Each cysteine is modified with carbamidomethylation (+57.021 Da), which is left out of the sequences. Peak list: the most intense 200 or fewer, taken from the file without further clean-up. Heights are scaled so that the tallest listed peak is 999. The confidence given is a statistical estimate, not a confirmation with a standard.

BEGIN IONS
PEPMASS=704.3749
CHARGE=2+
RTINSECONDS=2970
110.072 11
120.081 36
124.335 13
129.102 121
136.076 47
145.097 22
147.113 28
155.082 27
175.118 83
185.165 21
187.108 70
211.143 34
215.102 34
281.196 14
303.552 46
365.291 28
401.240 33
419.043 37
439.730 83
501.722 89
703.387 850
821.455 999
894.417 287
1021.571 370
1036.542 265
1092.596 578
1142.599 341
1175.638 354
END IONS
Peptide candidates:
  DVTATVGYDVVLR | fairly high
Mods: none; Elemental formula: C62H102N16O21; Error: -3.8 ppm; Backbone bonds with an ion: 5 of 12; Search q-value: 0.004; Protein: Uncharacterized protein (CHLRE_10g424450v5, A8ICB0); Protein's organism: Chlamydomonas reinhardtii; Neutral mass: 1406.735 Da
Ion assignments: 136.076 (imm. Y) | 175.118 (y1) | 187.108 (a2) | 215.102 (b2) | 821.455 (y7) | 1021.571 (y9) | 1092.596 (y10) | 1175.638 (y11-H2O)

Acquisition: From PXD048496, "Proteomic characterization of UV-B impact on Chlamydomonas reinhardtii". In terms of species, the sample is from Chlamydomonas reinhardtii. Experimental condition: material: cells, membrane-enriched pellet; treatment: control (UV-B blocked); time: 16 h; medium: High Salt Medium. Digestion protease: trypsin. MS used: Q Exactive HF.